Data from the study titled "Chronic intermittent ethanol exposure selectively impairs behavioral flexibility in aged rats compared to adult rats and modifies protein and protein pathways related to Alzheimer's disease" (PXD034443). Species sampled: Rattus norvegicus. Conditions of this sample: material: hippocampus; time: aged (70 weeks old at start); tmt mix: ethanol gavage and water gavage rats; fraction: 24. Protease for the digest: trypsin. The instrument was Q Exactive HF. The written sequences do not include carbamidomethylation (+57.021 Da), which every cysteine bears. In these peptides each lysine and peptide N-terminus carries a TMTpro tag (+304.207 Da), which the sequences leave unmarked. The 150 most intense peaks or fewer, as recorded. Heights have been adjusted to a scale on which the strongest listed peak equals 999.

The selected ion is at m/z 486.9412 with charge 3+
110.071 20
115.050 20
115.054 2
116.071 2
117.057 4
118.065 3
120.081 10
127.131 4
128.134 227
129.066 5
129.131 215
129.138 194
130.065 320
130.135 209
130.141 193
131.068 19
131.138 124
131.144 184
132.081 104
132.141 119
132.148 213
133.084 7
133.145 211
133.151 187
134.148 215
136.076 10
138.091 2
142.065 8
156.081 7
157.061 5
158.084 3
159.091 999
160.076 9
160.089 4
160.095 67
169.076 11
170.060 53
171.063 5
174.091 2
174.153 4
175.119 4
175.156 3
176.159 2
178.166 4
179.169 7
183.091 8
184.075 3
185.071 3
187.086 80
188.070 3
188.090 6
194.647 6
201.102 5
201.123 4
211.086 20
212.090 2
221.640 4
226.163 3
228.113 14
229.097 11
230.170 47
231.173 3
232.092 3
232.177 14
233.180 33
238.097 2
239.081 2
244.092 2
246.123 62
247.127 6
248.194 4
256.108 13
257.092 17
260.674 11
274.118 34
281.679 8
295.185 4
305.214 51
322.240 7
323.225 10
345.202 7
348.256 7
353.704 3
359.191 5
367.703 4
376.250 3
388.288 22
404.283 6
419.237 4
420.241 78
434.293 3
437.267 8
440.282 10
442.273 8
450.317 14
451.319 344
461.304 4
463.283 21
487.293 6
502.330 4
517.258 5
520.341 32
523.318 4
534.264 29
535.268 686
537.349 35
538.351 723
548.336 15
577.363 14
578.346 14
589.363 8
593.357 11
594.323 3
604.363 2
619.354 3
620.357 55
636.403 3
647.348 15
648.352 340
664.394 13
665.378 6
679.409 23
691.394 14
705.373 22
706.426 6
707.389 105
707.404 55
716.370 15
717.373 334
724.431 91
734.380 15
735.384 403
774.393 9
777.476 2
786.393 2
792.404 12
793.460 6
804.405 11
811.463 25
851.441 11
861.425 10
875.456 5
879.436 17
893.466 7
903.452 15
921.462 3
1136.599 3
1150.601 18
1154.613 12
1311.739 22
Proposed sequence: DDLSWSK, almost certain
Explained intensity: 82%; Bond coverage: 6 of 6; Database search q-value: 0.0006; From protein: Gamma-aminobutyric acid type B receptor subunit 1 (Gabbr1, Q9Z0U4); Organism: Rattus norvegicus; Neutral mass: 1457.802 Da; Order not shown by the fragments: none
Ions assigned: 127.131 tag reporter, 128.134 tag reporter, 129.131 tag reporter, 129.138 tag reporter, 130.135 tag reporter, 130.141 tag reporter, 131.138 tag reporter, 131.144 tag reporter, 132.141 tag reporter, 132.148 tag reporter, 133.145 tag reporter, 133.151 tag reporter, 134.148 tag reporter, 159.091 imm. W, 160.095 imm. W M+1, 201.123 internal-LS, 226.163 y1++, 246.123 internal-SW-CO, 247.127 internal-SW-CO M+1, 256.108 internal-SW-H2O, 260.674 y2-H2O++, 274.118 internal-SW, 305.214 whole tag, 420.241 b1+, 434.293 y1-NH3+, 451.319 y1+, 517.258 b2-H2O+, 520.341 y2-H2O+, 535.268 b2+, 538.351 y2+, 620.357 a3+, 648.352 b3+, 706.426 y3-H2O+, 707.389 a4+, 707.404 y3-NH3+, 717.373 b4-H2O+, 724.431 y3+, 735.384 b4+, 811.463 y4+, 893.466 a5+, 903.452 b5-H2O+, 921.462 b5+